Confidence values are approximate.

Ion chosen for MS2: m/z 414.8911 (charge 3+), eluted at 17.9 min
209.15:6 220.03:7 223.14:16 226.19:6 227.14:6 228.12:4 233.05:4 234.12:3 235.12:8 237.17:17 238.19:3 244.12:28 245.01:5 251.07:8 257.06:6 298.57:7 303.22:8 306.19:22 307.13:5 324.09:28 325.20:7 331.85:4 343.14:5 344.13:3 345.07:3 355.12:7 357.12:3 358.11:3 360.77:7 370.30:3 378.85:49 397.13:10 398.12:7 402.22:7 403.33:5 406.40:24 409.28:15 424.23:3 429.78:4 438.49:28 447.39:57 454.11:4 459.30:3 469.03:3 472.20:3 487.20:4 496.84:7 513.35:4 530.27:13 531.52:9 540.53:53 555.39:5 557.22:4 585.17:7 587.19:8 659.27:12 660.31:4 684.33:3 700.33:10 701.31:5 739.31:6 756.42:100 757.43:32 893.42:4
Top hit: YSVHPEQVKR
Confidence: secure
Molecular formula: C55H87N17O16; Calculated mass: 1241.6517 Da; Share of listed intensity explained: 54%; Bonds covered: 8 of 9; Taxon: Bacillus subtilis; Residues the ladder does not order: K9-R10
Peak labels: a2+ (223.14); b2-H2O+ (233.05); b4++ (244.12); b2+ (251.07); y2+ (303.22); y6++ (378.85); y3+ (402.22); y7++ (447.39); b4+ (487.20); y8++ (496.84); y4+ (530.27); y9++ (540.53); y5+ (659.27); y5+ M+1 (660.31); y6+ (756.42); y6+ M+1 (757.43); y7+ (893.42)

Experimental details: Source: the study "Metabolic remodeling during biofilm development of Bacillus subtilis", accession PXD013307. Sample species: Bacillus subtilis subsp. subtilis NCIB 3610 = ATCC 6051 = DSM 10. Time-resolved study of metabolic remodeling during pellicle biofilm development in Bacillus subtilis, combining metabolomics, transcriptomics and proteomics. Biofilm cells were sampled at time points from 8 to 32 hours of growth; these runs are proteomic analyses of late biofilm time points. The sample: strain: NCIB 3610; material: pellicle biofilm cells; time: 32 h. Peptides were produced with trypsin as the protease. Frag. method: HCD. Fragment tolerance: 0.5 m/z.